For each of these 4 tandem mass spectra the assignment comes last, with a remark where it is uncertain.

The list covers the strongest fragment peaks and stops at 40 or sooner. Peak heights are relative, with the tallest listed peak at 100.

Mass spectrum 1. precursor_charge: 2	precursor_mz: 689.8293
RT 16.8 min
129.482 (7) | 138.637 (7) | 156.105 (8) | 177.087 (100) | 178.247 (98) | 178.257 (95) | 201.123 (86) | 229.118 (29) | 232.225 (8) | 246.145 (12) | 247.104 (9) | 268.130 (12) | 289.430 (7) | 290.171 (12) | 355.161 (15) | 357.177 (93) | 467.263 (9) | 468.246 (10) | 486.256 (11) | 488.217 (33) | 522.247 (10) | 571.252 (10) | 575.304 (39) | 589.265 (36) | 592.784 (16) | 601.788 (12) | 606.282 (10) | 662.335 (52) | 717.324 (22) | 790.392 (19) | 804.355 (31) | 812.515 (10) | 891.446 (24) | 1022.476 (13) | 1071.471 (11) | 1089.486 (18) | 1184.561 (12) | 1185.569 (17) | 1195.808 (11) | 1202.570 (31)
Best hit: DIQMTQSPSTLSA [0.99]
Annotation:
y2	177.087
a2	201.123
b2	229.118
y3	290.171
b3	357.177
PSTLS internal	486.256
b4	488.217
b5-H2O	571.252
y6	575.304
b5	589.265
y7	662.335
b6	717.324
y8	790.392
b7	804.355
y9	891.446
y10	1022.476
b10-H2O	1071.471
b10	1089.486
b11-H2O	1184.561
b11	1202.570

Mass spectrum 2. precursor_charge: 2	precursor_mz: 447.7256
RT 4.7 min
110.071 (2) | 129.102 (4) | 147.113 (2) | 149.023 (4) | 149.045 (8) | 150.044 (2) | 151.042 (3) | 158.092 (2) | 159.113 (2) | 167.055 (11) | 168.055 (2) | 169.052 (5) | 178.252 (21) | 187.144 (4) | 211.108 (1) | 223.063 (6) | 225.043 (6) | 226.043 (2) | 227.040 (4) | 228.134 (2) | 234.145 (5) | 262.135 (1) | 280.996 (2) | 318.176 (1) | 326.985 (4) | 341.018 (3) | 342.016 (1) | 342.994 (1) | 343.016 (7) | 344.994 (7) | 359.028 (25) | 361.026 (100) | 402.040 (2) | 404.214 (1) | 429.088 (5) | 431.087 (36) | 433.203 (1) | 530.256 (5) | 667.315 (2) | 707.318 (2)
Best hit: VQHPN[+0.9840]GNK [0.85]
Annotation:
imm. H	110.071
y1-H2O	129.102
y1	147.113
b2-NH3	211.108
b2	228.134
y3	318.176
y4	433.203
y5	530.256
y6	667.315

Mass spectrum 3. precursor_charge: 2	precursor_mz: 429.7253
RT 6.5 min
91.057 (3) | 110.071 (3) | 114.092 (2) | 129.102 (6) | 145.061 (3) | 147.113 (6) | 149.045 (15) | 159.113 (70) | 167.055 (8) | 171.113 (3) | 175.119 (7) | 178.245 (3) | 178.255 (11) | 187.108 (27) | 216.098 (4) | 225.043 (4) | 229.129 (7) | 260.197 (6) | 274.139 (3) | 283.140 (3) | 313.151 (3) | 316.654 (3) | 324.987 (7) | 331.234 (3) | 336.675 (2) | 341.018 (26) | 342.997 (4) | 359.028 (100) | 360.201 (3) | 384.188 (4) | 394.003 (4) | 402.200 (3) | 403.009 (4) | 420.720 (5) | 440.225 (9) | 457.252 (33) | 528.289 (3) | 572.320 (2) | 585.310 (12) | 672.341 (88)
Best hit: SVSGAPGQR [0.99]
Annotation:
SG internal	145.061
a2	159.113
y1	175.119
b2	187.108
SGA internal	216.098
y4^2+	229.129
b3	274.139
PGQ internal	283.140
b4-H2O	313.151
y7^2+	336.675
y3	360.201
b5-H2O	384.188
b5	402.200
prec-H2O^2+	420.720
y4-NH3	440.225
y4	457.252
y5	528.289
y6	585.310
y7	672.341

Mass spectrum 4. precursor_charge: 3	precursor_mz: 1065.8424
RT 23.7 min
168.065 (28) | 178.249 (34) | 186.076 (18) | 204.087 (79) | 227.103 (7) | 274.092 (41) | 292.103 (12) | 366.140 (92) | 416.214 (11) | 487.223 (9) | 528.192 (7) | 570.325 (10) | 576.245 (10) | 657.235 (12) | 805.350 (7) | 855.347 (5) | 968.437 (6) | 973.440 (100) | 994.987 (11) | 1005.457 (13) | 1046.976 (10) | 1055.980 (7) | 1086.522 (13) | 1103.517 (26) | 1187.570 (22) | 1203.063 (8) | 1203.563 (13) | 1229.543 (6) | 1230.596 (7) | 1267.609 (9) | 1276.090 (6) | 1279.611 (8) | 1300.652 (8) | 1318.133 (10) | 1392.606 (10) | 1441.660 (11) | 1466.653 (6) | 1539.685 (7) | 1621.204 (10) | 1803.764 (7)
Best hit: VTISC[+57.0215]TGSSSNIGAGYDVHWYQQ[+0.9840]LPGTAPK [0.30] / VTISC[+57.0215]TGSSSNIGAGYDVHWYQ[+0.9840]QLPGTAPK [0.25]
Annotation, taking the likeliest candidate:
y6	570.325
y18^2+	994.987
b20^2+	1046.976
y23-NH3^2+	1230.596
y24^2+	1267.609
y25^2+	1318.133
y27^2+	1441.660

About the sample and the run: The sample is from Homo sapiens. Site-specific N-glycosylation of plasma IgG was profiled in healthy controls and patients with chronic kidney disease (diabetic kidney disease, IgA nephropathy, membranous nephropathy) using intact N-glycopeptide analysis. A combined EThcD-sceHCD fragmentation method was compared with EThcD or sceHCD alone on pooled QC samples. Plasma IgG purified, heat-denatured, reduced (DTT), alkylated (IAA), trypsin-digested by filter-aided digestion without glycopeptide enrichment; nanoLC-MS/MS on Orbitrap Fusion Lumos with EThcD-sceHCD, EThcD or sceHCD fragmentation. The sample was digested using trypsin. How were the spectra acquired? On Orbitrap Fusion Lumos, using HCD.